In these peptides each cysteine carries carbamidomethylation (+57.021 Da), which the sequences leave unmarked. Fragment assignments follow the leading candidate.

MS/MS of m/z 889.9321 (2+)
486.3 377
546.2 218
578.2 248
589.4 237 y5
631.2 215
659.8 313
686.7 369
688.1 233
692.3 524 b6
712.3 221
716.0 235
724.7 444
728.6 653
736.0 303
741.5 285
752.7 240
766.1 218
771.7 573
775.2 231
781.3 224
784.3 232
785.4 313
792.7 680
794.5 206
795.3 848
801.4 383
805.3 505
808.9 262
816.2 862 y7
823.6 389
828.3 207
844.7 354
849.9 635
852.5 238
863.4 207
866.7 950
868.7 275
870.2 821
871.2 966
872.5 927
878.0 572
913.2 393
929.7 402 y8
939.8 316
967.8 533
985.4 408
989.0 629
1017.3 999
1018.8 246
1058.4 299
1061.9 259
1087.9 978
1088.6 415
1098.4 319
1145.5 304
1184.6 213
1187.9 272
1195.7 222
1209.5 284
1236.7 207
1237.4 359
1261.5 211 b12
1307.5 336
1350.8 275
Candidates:
1) NDAEYVSALNLAQENK	90%
Modifications: none
Formula: C75H119N21O29
Theoretical neutral mass: 1777.8483 Da
Error: +0.8 ppm
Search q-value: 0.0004

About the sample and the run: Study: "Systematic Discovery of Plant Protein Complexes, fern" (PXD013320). Taxon: Ceratopteris richardii. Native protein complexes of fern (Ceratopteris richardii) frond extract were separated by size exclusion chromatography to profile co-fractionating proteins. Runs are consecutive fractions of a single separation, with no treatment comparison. Recorded for this sample: run type: fraction series; material: frond extract; extract: native extract, size exclusion chromatography. Enzyme: trypsin. The mass spectrometer used for acquisition was Orbitrap Fusion. MS2 resolution: low (0.5 m/z tolerance).